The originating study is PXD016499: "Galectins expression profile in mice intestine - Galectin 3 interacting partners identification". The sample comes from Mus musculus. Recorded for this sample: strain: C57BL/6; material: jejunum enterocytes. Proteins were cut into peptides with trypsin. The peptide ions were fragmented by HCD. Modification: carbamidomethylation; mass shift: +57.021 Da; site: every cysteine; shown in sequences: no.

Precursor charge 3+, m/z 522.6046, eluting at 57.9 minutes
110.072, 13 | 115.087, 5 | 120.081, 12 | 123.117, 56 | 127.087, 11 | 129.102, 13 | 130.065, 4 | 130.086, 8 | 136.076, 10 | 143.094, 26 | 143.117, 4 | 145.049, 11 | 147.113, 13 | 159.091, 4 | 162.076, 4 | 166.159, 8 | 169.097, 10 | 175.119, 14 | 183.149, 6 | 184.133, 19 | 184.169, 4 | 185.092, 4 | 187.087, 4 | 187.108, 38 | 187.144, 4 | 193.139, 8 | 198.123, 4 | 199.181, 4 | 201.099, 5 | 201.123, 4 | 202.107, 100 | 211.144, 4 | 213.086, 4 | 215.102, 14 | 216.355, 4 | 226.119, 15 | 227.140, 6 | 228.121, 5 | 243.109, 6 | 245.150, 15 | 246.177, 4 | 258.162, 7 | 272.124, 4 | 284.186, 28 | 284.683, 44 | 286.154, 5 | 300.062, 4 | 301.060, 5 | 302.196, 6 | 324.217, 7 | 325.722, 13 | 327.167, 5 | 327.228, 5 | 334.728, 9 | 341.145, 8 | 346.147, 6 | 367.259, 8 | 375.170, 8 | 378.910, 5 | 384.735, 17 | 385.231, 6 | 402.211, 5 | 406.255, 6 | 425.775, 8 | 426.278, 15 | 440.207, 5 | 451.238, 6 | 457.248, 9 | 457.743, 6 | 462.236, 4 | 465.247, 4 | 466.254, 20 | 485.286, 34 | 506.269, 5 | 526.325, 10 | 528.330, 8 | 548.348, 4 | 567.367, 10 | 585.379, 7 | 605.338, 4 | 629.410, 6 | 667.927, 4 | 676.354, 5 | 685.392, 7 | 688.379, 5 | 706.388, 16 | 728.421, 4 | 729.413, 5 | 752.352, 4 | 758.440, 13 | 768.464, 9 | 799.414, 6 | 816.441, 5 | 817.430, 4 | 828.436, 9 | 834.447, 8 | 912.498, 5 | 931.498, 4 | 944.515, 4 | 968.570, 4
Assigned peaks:
  147.113 y1+
  462.236 y4+
  799.414 y7+
  912.498 y8+
  676.354 y12++
  451.238 y12+++
  215.102 b2+
  129.102 y1-H2O+
  130.086 y1-NH3+
  187.108 a2+
  110.072 immonium H
Top hit: VDPDQVILSHSPMK
Match probability: 90%
PTMs: none
Formula: C68H112N18O22S
Calculated mass: 1564.7919 Da
Share of listed intensity explained: 13%
From protein: Haloacid dehalogenase-like hydrolase domain-containing 5 (Hdhd5, Q91WM2)
Position in protein: 111-124
Residues the ladder does not order: V1-D2, P3-V6, L8-H10, S11-M13